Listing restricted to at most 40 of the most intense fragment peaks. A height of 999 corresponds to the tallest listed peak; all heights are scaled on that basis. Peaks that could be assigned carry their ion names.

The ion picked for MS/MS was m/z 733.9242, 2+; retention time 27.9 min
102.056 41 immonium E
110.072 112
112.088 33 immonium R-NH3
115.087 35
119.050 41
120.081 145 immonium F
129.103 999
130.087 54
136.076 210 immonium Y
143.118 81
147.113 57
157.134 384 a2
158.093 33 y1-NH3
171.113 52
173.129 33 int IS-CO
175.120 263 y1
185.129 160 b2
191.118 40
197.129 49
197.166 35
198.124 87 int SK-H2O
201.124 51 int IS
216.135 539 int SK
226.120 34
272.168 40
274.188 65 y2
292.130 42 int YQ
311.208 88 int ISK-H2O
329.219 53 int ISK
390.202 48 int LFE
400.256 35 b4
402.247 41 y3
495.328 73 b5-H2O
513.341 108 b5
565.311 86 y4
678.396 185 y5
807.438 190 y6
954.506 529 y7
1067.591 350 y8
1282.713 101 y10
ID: AISKLFELYQVR
Match probability: 99%
Runners-up: none
Modifications: none; Chemical formula: C69H111N17O18; Calculated monoisotopic mass: 1465.8293 Da; Error: +3.1 ppm; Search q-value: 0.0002; Organism: Nitrospira moscoviensis; Neutral mass: 1465.834 Da; Residues whose order the peaks leave open: A1-I2, S3-K4

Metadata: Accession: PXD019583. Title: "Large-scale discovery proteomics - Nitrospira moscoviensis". Sample: Nitrospira moscoviensis. Sample details: strain: M-1; genome: NZ_CP011801.1; material: cells; medium: NOB mineral salts medium with nitrite; setting: membrane bioreactor, steady state; extract: membrane protein fraction (DDM solubilised). The peptides come from proteins digested with trypsin. For these measurements the instrument was Q Exactive.